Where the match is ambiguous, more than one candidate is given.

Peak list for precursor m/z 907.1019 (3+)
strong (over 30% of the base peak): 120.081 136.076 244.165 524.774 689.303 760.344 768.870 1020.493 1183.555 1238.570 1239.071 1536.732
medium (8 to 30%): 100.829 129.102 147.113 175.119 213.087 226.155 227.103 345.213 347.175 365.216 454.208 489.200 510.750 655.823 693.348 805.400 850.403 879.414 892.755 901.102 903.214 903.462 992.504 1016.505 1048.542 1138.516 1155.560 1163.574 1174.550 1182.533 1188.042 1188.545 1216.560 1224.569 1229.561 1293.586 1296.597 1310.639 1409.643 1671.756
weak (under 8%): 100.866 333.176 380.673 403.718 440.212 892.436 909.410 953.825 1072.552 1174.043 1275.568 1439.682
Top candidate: ARQMSDAFLYPEFDGFDREVTPK (confidence 99%)
Precursor error: +3.3 ppm
Organism: Akkermansia muciniphila
Order not fixed by the main ion series: A1-D6, G15-D17, R18-E19
Matched peaks: 120.081 -> imm F, 129.102 -> y1-H2O, 136.076 -> imm Y, 147.113 -> y1, 226.155 -> y2-H2O, 227.103 -> int. PE, 244.165 -> y2, 345.213 -> y3, 365.216 -> y6(2+), 380.673 -> b7(2+), 454.208 -> b8(2+), 489.200 -> int. PEFD, 510.750 -> b9(2+), 524.774 -> y9(2+), 655.823 -> y11(2+), 689.303 -> b6, 760.344 -> b7, 768.870 -> y13(2+), 850.403 -> y14(2+), 901.102 -> precursor-H2O(3+), 992.504 -> a9, 1020.493 -> b9, 1048.542 -> y9, 1138.516 -> b19(2+), 1155.560 -> a10, 1163.574 -> y10, 1174.043 -> y20-NH3(2+), 1174.550 -> y20-NH3(2+) 13C, 1183.555 -> b10, 1188.042 -> b20(2+), 1188.545 -> b20(2+) 13C, 1229.561 -> b21-H2O(2+), 1238.570 -> b21(2+), 1239.071 -> b21(2+) 13C, 1310.639 -> y11, 1409.643 -> b12, 1439.682 -> y12, 1536.732 -> y13, 1671.756 -> b14

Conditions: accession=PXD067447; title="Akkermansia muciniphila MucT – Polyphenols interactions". The biological source of the sample is Akkermansia muciniphila ATCC BAA-835. Experimental condition: strain: MucT (ATCC BAA-835); material: cells; medium: basal medium; treatment: vehicle control; time: 12 h. Digestion enzyme: trypsin. Note that the data were acquired on Orbitrap Exploris 480 with HCD fragmentation.